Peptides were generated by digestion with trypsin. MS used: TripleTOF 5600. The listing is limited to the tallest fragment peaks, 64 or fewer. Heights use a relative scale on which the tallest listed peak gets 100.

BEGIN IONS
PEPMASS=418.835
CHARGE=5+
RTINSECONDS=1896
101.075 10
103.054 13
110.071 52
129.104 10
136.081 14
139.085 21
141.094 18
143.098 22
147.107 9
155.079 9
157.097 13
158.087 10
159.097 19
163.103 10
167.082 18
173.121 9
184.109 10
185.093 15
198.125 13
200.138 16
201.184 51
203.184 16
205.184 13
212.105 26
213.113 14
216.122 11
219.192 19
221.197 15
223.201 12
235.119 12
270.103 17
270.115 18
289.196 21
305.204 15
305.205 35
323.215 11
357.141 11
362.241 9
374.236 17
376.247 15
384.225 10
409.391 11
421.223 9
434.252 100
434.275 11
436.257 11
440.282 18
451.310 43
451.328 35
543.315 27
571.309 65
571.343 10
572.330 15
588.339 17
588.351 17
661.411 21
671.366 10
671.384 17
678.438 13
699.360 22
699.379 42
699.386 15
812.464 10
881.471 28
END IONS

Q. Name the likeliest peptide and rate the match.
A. (itraq8)-EHQISPGDFPNLK(itraq8)
Assignment confidence: 99%

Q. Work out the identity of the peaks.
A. imm. H = 110.071; int. SPGD = 357.141; b1 = 434.252; y1 = 451.310; a2 = 543.315; b2 = 571.309; y3-NH3 = 661.411; a3 = 671.384; y3 = 678.438; b3 = 699.379; b4 = 812.464; b5-H2O = 881.471

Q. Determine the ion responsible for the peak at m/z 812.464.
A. The ion b4 gives the peak at m/z 812.464; it corresponds to the first 4 residues (EHQI), charge 1+.

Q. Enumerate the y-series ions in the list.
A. y1 and y3.

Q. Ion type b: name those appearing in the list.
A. b1, b2, b3 and b4.

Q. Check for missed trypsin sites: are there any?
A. None were missed.